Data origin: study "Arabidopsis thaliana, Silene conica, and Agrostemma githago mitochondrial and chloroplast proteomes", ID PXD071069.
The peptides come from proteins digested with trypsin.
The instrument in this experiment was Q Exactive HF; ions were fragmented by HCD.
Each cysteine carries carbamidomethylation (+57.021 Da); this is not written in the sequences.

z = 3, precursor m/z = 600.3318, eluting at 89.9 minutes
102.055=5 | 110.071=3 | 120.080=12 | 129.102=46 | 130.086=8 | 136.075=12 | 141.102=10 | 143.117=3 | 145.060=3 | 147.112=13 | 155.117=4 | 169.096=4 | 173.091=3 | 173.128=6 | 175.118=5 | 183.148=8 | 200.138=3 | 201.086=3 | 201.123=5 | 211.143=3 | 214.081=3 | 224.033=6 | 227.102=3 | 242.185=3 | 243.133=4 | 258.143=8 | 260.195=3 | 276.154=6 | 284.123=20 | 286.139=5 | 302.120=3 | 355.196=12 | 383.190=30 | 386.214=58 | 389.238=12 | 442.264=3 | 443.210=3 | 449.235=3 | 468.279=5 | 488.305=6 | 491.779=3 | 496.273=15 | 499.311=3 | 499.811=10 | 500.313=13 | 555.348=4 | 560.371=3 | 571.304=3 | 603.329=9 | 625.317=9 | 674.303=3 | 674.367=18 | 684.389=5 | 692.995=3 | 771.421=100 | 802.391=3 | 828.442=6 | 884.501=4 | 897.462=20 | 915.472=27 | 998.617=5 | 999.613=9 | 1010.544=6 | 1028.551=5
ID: IKLEAESGSLPADVIEK
Posterior probability: 99%
Chemical formula: C79H135N19O28 | Mass error: +0.7 ppm | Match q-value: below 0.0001 | Precursor neutral mass: 1797.974 Da | Stretches of unproven order: I1-K2, L3-A5
Assignments: immonium E at 102.06, y1-H2O at 129.10, y1-NH3 at 130.09, internal-PA-CO at 141.10, internal-SG at 145.06, y1 at 147.11, internal-PA at 169.10, internal-EA-CO at 173.09, internal-SL-CO at 173.13, internal-LP-CO at 183.15, internal-EA at 201.09, internal-SL at 201.12, internal-LP at 211.14, b2 at 242.19, internal-LE at 243.13, y2-H2O at 258.14, y2 at 276.15, internal-PAD at 284.12, internal-ADV at 286.14, internal-GSLP at 355.20, internal-PADV at 383.19, b7++ at 386.21, y3 at 389.24, internal-KLEA at 442.26, internal-LEAE at 443.21, b9-H2O++ at 449.24, y4 at 488.31, internal-PADVI at 496.27, b5 at 555.35, y5 at 603.33, internal-PADVIE at 625.32, y6 at 674.37, b6 at 684.39, b7 at 771.42, b8 at 828.44, y8 at 884.50, b9-H2O at 897.46, b9 at 915.47, b10-H2O at 1010.54, b10 at 1028.55